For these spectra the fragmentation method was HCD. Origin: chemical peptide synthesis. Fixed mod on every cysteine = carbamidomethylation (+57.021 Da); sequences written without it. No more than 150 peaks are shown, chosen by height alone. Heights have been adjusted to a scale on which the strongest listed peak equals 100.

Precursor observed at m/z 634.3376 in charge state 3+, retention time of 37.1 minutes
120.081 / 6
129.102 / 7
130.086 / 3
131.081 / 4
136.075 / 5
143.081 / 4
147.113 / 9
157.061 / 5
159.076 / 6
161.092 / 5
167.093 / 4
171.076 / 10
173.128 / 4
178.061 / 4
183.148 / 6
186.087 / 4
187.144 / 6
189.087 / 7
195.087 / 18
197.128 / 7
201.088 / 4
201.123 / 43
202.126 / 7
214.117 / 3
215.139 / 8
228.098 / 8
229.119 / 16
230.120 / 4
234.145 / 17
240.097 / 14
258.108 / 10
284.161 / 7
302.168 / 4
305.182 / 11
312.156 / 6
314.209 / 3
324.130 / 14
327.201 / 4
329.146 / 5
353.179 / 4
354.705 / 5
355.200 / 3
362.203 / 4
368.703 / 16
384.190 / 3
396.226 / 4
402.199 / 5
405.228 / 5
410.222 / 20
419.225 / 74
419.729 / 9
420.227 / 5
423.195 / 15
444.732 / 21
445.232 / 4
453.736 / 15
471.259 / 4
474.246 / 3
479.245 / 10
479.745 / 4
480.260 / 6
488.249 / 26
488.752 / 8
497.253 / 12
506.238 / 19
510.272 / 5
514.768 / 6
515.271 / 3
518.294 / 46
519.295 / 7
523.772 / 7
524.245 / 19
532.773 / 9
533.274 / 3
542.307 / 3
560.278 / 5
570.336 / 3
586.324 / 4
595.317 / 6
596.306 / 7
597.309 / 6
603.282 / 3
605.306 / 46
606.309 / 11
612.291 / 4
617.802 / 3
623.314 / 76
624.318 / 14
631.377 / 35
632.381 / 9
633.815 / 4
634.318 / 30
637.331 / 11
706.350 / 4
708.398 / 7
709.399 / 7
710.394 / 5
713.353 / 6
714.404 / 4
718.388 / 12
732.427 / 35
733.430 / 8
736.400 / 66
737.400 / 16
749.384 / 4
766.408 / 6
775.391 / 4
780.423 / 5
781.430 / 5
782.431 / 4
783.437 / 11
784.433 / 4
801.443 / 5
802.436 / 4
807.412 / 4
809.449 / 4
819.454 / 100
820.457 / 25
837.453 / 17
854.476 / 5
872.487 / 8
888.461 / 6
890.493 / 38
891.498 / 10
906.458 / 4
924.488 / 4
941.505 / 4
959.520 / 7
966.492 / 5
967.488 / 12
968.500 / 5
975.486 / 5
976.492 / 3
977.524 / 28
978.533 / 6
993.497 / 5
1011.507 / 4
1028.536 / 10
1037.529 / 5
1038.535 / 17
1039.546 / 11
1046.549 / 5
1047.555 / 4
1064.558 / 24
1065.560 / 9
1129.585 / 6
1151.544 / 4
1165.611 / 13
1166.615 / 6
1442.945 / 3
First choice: GHEVTVLTSSASTLVNASK
Confidence: very high, 99%
Modified residues: none
Formula: C80H137N23O30
Theoretical neutral mass: 1899.9902 Da
Precursor mass error: +0.4 ppm
Bond coverage: 17 of 18
Measured neutral mass: 1899.991 Da
Order taken from the database: G1-H2
Peak labels:
- 819.454: y8
- 623.314: b6
- 419.225: y4
- 736.400: b7
- 605.306: b6-H2O
- 518.294: y5
- 201.123: internal VT
- 890.493: y9
- 732.427: y7
- 631.377: y6
- 977.524: y10
- 820.457: y8 isotope
- 1064.558: y11
- 410.222: b8-H2O^2
- 524.245: b5
- 506.238: b5-H2O
- 195.087: b2
- 837.453: b8
- 234.145: y2
- 229.119: internal EV
- 368.703: b7^2
- 737.400: b7 isotope
- 453.736: b9-H2O^2
- 423.195: b4
- 324.130: b3
- 624.318: b6 isotope
- 1165.611: y12
- 497.253: b10-H2O^2
- 718.388: b7-H2O
- 606.309: b6-H2O isotope
- 305.182: y3
- 891.498: y9 isotope
- 171.076: internal TS-H2O
- 147.113: y1
- 632.381: y6 isotope
- 1065.560: y11 isotope
- 215.139: internal LT
- 872.487: y9-H2O
- 733.430: y7 isotope
- 189.087: internal TS
- 202.126: internal VT isotope
- 519.295: y5 isotope
- 523.772: y11-H2O^2
- 197.128: internal LT-H2O
- 129.102: y1-H2O
- 959.520: y10-H2O
- 284.161: internal LTS-H2O
- 708.398: a7
- 159.076: internal SA
- 1166.615: y12 isotope
- 480.260: y10-H2O^2
- 187.144: internal LT-CO
- 312.156: b6^2
- 978.533: y10 isotope
- 595.317: a6
- 402.199: y4-NH3
- 801.443: y8-H2O
- 1046.549: y11-H2O
- 420.227: y4 isotope
- 993.497: b10-H2O
- 161.092: internal TS-CO
- 802.436: y8-NH3
- 302.168: internal LTS
- 809.449: a8
- 906.458: b9-H2O
- 131.081: internal SA-CO
- 230.120: internal EV isotope
- 1047.555: y11-H2O isotope
- 1011.507: b10
- 167.093: a2
- 924.488: b9
- 186.087: internal NA
- 173.128: internal VT-CO
- 327.201: internal LVN
- 314.209: internal TVL
- 214.117: internal VN
- 130.086: y1-NH3